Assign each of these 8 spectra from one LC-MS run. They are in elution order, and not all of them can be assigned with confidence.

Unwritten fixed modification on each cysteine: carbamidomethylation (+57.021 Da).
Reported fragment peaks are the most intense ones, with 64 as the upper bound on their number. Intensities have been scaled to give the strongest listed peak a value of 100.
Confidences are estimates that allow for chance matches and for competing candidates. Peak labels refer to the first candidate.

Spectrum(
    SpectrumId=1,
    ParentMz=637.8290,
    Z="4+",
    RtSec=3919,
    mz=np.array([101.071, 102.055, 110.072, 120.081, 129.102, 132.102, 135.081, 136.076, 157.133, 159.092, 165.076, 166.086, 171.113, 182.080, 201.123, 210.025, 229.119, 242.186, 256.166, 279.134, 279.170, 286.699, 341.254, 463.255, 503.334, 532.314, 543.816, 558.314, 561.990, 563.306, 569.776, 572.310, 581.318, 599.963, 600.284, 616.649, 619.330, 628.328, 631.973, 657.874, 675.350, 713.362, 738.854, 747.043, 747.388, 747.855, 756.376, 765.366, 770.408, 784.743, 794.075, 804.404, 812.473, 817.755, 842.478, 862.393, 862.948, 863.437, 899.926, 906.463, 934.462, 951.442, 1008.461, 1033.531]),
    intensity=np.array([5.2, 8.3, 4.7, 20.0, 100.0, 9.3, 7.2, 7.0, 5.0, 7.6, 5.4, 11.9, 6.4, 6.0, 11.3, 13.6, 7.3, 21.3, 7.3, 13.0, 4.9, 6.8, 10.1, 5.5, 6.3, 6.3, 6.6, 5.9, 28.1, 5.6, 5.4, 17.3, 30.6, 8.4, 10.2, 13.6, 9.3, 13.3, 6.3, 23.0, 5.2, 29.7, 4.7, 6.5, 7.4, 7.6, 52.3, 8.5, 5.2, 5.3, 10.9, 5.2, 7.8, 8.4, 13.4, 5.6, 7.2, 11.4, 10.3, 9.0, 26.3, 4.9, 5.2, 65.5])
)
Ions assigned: [(132.102, "y1 +L"), (569.776, "y10(2+)"), (747.855, "y13(2+) +EQV"), (804.404, "y14(2+) +I"), (129.102, "b2(2+) +KK"), (503.334, "b4 +VF"), (812.473, "b7 +PPD"), (201.123, "y2-18"), (738.854, "y13-18(2+)"), (101.071, "immonium Q"), (102.055, "immonium E"), (120.081, "immonium F")]
Call: KKVFPPDEIEQVSNKDDMKTSL
Confidence: fairly high, 90%
Intensity explained: 23%
Protein: Mitochondrial carrier homolog 1 (MTCH1, Q9NZJ7)
Residues: 170-191

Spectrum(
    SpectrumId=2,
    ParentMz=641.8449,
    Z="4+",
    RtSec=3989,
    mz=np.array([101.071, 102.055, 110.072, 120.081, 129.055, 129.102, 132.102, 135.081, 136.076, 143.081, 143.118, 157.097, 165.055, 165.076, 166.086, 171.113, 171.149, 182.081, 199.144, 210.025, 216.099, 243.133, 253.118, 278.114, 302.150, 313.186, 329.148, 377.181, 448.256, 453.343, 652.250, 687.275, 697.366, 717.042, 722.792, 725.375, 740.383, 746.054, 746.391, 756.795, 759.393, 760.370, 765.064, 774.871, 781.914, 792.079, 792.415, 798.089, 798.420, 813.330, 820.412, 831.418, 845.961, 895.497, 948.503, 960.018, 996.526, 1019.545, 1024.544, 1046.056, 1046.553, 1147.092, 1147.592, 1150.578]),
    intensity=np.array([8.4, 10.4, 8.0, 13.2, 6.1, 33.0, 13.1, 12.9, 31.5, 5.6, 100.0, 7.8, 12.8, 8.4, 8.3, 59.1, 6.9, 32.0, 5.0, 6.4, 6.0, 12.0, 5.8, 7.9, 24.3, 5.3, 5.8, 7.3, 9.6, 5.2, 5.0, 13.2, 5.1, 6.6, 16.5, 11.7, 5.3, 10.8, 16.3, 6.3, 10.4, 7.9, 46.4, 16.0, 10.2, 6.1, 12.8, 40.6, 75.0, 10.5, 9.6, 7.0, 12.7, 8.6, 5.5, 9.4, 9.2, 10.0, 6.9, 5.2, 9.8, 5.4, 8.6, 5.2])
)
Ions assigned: [(302.150, "y2 +PW"), (820.412, "y6"), (948.503, "y7 +K"), (1019.545, "y8 +A"), (1150.578, "y9 +M"), (725.375, "y12(2+) +GNK"), (781.914, "y13(2+) +I"), (845.961, "y14(2+) +K"), (895.497, "y15(2+) +V"), (960.018, "y16(2+) +E"), (1024.544, "y17(2+) +E"), (717.042, "y18(3+) +T"), (746.054, "y19(3+) +S"), (1147.092, "y20(2+) +G"), (765.064, "y20(3+)"), (798.089, "y21(3+) +V"), (171.113, "b2 +AV"), (143.118, "a2"), (129.102, "int VG-28"), (157.097, "int VG"), (171.149, "int VV-28"), (199.144, "int VV"), (101.071, "immonium Q"), (102.055, "immonium E"), (136.076, "immonium Y"), (746.391, "y19(3+) 13C"), (798.420, "y21(3+) 13C"), (1147.592, "y20(2+) 13C")]
Call: AVVGSTEEVKIGNKMAKARQYPW isolated at M+2
Confidence: high, 99%
Intensity explained: 63%
Protein: Septin-11 (SEPTIN11, Q9NVA2)
Residues: 235-257

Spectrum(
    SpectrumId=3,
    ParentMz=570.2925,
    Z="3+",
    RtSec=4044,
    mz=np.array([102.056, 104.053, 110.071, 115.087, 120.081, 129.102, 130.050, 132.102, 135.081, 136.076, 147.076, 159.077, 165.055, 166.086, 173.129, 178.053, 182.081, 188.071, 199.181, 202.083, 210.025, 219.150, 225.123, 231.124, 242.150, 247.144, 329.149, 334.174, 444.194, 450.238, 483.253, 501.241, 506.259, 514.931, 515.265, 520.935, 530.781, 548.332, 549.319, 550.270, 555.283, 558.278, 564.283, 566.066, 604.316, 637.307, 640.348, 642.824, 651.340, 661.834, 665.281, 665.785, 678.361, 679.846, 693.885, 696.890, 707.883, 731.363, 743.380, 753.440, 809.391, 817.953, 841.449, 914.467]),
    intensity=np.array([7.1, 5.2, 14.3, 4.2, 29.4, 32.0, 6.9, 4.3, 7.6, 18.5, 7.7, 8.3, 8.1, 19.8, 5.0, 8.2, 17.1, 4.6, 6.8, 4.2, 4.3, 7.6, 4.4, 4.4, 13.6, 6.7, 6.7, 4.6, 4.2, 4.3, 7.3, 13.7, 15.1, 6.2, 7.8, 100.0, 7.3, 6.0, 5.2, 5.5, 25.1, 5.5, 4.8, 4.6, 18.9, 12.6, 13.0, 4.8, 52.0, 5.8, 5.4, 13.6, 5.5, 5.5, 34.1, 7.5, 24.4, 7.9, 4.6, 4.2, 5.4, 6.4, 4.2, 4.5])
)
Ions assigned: [(166.086, "y1 +F"), (549.319, "y4 +NIR"), (678.361, "y5 +E"), (809.391, "y6 +M"), (483.253, "y7(2+) +R"), (604.316, "y9(2+) +LE"), (661.834, "y10(2+) +D"), (501.241, "b4"), (743.380, "b6 +LE"), (450.238, "b7(2+) +R"), (637.307, "b10(2+) +MEN"), (731.363, "y11-17(2+)"), (564.283, "precursor-17(3+)"), (102.056, "immonium E"), (104.053, "immonium M"), (120.081, "immonium F")]
Call: TQRDLERMENIRF isolated at M+1
Confidence: high, 99%
Intensity explained: 21%
Protein: Acylamino-acid-releasing enzyme (APEH, P13798)
Residues: 51-63

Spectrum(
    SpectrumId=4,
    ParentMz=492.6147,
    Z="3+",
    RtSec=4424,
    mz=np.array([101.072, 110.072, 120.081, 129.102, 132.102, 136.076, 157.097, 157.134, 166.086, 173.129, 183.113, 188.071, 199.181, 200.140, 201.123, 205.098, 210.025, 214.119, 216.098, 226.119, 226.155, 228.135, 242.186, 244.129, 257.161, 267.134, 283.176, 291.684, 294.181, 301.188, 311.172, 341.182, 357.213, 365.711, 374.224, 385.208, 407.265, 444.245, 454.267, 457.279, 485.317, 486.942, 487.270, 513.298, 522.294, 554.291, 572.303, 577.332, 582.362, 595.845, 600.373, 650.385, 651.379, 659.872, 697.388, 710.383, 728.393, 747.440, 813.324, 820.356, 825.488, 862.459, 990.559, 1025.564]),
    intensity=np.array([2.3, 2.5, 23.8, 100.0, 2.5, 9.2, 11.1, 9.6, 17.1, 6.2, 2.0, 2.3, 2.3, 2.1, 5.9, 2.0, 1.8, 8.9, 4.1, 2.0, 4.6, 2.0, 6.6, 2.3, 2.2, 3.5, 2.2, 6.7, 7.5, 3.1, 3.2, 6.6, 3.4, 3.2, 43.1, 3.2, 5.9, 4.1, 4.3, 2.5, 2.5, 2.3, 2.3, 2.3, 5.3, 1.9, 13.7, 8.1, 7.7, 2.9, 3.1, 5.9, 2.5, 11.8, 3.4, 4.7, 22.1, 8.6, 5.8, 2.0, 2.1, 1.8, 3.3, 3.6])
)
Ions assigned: [(166.086, "y1 +F"), (294.181, "y2 +K"), (407.265, "y3 +L"), (522.294, "y4 +D"), (650.385, "y5 +K"), (747.440, "y6 +P"), (374.224, "y6(2+)"), (862.459, "y7 +D"), (990.559, "y8 +K"), (595.845, "y10(2+) +SI"), (659.872, "y12(2+) +GA"), (157.097, "b2 +GV"), (214.119, "b3 +G"), (728.393, "b8"), (365.711, "y6-17(2+)"), (487.270, "y8-17(2+)"), (710.383, "b8-18"), (129.102, "a2"), (173.129, "int SI-28"), (183.113, "int SI-18"), (201.123, "int SI"), (216.098, "int GAS"), (226.155, "int PK"), (228.135, "int VGA"), (242.186, "int IK"), (244.129, "int KD"), (341.182, "int KDP"), (357.213, "int IKD"), (444.245, "int SIKD"), (454.267, "int IKDP"), (582.362, "int PKDLK"), (120.081, "immonium F")]
Call: GVGASIKDPKDLKF isolated at M+1
Confidence: high, 99%
Intensity explained: 75%
Protein: Peroxisomal multifunctional enzyme type 2 (HSD17B4, P51659)
Residues: 350-363

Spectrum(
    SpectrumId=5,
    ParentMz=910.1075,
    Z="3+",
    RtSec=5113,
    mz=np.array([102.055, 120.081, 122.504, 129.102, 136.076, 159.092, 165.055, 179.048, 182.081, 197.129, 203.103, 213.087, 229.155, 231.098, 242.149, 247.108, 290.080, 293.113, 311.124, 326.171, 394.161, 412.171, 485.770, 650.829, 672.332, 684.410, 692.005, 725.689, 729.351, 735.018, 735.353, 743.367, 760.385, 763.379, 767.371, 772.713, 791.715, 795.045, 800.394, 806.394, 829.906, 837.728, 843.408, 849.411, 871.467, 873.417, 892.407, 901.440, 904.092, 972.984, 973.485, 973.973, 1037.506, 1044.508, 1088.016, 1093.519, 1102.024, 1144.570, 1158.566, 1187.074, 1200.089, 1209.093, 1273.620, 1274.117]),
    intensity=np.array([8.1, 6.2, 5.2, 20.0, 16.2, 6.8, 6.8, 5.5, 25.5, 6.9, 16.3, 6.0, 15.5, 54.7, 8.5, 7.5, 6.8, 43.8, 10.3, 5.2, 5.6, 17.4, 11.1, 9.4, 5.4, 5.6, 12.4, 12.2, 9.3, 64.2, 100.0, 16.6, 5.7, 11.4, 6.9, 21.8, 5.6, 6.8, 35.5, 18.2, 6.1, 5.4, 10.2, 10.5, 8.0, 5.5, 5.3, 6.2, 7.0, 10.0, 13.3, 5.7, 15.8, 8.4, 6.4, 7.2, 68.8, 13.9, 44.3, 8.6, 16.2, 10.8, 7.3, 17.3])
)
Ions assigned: [(182.081, "y1 +Y"), (311.124, "y2 +E"), (412.171, "y3 +T"), (672.332, "b6"), (743.367, "b7 +A"), (871.467, "b8 +K"), (485.770, "b9(2+) +V"), (650.829, "b12(2+) +NTD"), (972.984, "b18(2+)"), (1037.506, "b19(2+) +E"), (1102.024, "b20(2+) +E"), (1158.566, "b21(2+) +I"), (1209.093, "b22(2+) +T"), (1273.620, "b23(2+) +E"), (293.113, "y2-18"), (394.161, "y3-18"), (1093.519, "b20-17(2+)"), (1200.089, "b22-18(2+)"), (904.092, "precursor-17(3+)"), (102.055, "immonium E"), (136.076, "immonium Y"), (973.485, "b18(2+) 13C"), (1274.117, "b23(2+) 13C")]
Call: DRLSEAAKVNTDAMRSAQEEITEY isolated at M+1
Confidence: fairly high, 90%
Intensity explained: 40%
Protein: Neurofilament heavy polypeptide (NEFH, P12036)
Residues: 298-321

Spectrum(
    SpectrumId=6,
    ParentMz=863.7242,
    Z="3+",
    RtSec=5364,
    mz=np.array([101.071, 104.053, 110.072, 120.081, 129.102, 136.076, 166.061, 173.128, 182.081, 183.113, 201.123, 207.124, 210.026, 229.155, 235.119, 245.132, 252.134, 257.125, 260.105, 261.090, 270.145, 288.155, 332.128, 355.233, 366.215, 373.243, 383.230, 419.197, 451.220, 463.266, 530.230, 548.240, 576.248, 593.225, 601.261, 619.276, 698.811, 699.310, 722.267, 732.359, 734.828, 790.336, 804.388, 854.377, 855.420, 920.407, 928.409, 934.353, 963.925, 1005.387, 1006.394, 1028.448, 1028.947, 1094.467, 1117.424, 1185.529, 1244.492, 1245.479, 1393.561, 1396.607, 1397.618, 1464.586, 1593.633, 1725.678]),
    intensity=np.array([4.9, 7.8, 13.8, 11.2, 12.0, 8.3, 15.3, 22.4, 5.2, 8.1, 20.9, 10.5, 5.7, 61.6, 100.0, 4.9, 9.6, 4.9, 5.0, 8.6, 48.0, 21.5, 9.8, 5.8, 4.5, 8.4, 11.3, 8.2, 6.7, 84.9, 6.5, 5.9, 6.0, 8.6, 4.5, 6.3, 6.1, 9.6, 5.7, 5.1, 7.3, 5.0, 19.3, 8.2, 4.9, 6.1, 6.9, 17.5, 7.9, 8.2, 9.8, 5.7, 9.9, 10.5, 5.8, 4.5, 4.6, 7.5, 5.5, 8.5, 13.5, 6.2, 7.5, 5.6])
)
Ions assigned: [(229.155, "y2 +PL"), (366.215, "y3 +H"), (463.266, "y4 +P"), (804.388, "y7 +PED"), (1396.607, "y13"), (698.811, "y13(2+)"), (963.925, "y18(2+)"), (1028.448, "y19(2+) +E"), (201.123, "b2 +IS"), (288.155, "b3 +S"), (732.359, "b7"), (790.336, "y15-17(2+)"), (183.113, "b2-18"), (270.145, "b3-18"), (383.230, "b4-18"), (173.128, "a2"), (207.124, "int PH-28"), (235.119, "int PH"), (245.132, "int LM"), (260.105, "int MQ"), (261.090, "int ME"), (332.128, "int MEA"), (419.197, "int SSLM"), (101.071, "immonium Q"), (104.053, "immonium M"), (110.072, "immonium H"), (699.310, "y13(2+) 13C"), (1028.947, "y19(2+) 13C"), (1397.618, "y13 13C")]
Call: ISSLMEAMQQ[Deamidated]APDGAHDPEDPHPL isolated at M+2
Confidence: low, 50%
Other candidates: ISSLMEAMQ[Deamidated]QAPDGAHDPEDPHPL isolated at M+2 (very low, 35%); something unlisted (very low, 15%)
Protein: Tripartite motif-containing protein 3 (TRIM3, O75382)
Residues: 82-105

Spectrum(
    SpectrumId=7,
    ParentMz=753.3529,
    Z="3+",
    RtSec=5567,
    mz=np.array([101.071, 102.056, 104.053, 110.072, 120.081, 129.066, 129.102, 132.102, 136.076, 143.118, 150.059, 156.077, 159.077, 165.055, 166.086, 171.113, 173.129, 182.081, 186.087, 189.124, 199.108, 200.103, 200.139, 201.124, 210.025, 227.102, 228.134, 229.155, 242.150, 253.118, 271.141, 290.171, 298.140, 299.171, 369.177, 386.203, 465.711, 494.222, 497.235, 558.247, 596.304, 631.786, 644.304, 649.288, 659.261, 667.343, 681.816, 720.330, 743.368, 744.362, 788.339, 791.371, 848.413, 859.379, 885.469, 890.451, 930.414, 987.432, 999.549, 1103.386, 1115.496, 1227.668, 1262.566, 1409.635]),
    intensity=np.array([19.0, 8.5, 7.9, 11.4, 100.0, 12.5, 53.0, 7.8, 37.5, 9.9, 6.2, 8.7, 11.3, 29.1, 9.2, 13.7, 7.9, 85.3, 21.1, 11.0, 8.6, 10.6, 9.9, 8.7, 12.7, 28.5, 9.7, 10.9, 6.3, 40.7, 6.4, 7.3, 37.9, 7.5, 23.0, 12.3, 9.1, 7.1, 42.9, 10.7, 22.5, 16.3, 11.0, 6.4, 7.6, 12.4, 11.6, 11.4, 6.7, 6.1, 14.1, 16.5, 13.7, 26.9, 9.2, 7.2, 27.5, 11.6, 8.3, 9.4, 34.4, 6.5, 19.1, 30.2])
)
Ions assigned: [(182.081, "y1 +Y"), (253.118, "y2 +A"), (848.413, "y8"), (788.339, "b8"), (859.379, "b9 +A"), (930.414, "b10 +A"), (465.711, "b10(2+)"), (987.432, "b11 +G"), (494.222, "b11(2+)"), (1115.496, "b12 +Q"), (558.247, "b12(2+)"), (1262.566, "b13 +F"), (631.786, "b13(2+)"), (1409.635, "b14 +F"), (129.066, "int AG"), (143.118, "int VA-28"), (171.113, "int VA"), (173.129, "int LS-28"), (186.087, "int GQ"), (199.108, "int PE-28"), (200.103, "int AQ"), (200.139, "int QV-28"), (201.124, "int LS"), (227.102, "int PE"), (228.134, "int QV"), (271.141, "int AAQ"), (298.140, "int PEA"), (299.171, "int AQV"), (369.177, "int PEAA"), (497.235, "int PEAAQ"), (596.304, "int PEAAQV"), (101.071, "immonium Q"), (102.056, "immonium E"), (120.081, "immonium F"), (136.076, "immonium Y")]
Call: KLSGGDDDAAGQFFPEAAQVAY isolated at M+1
Confidence: fairly high, 90%
Intensity explained: 70%
Protein: Annexin A6 (ANXA6, P08133)
Residues: 319-340

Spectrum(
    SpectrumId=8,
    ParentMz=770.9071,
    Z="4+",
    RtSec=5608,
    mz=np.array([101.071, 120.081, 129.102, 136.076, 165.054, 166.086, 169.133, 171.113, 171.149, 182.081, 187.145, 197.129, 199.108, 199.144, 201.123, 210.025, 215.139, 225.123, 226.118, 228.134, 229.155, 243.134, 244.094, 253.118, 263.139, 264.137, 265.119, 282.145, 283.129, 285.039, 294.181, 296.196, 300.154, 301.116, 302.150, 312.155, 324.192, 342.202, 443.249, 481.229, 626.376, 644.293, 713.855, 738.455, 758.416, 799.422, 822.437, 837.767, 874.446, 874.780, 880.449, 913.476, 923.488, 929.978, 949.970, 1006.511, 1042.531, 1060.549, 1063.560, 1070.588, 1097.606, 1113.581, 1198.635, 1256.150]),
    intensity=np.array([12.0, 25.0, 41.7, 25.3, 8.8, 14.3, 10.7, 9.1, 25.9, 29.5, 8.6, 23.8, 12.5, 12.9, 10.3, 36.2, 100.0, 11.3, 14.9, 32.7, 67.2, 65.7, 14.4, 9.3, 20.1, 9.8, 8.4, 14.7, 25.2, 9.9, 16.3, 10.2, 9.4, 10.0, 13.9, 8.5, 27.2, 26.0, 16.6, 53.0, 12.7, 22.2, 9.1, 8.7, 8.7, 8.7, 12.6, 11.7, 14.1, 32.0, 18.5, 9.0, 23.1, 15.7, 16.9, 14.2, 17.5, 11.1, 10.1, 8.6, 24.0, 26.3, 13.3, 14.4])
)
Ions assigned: [(166.086, "y1 +F"), (294.181, "y2 +K"), (822.437, "y7"), (923.488, "y8 +T"), (949.970, "y18(2+)"), (1006.511, "y19(2+) +I"), (1113.581, "y21(2+) +TL"), (1198.635, "y23(2+) +GI"), (799.422, "y23(3+)"), (1256.150, "y24(2+) +D"), (837.767, "y24(3+)"), (880.449, "y25(3+) +Q"), (913.476, "y26(3+) +V"), (243.134, "b2 +EI"), (342.202, "b3 +V"), (225.123, "b2-18"), (324.192, "b3-18"), (215.139, "a2"), (301.116, "int QDG"), (101.071, "immonium Q"), (120.081, "immonium F")]
Call: EIVVQDGITLITKEEASGSSVTAEEAKKF isolated at M+1
Confidence: fairly high, 90%
Intensity explained: 38%
Protein: X-ray repair cross-complementing protein 5 (XRCC5, P13010)
Residues: 676-704

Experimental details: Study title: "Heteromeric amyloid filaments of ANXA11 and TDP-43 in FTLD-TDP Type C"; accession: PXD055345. Sample from Homo sapiens. Conditions of this sample: material: prefrontal cortex, sarkosyl-insoluble filament extract; clinical group: FTLD-TDP type C; extract: sarkosyl-insoluble, chymotrypsin digest; fraction: 3. Digestion was done with chymotrypsin. Fragmentation was carried out by HCD, with Q Exactive Plus as the instrument.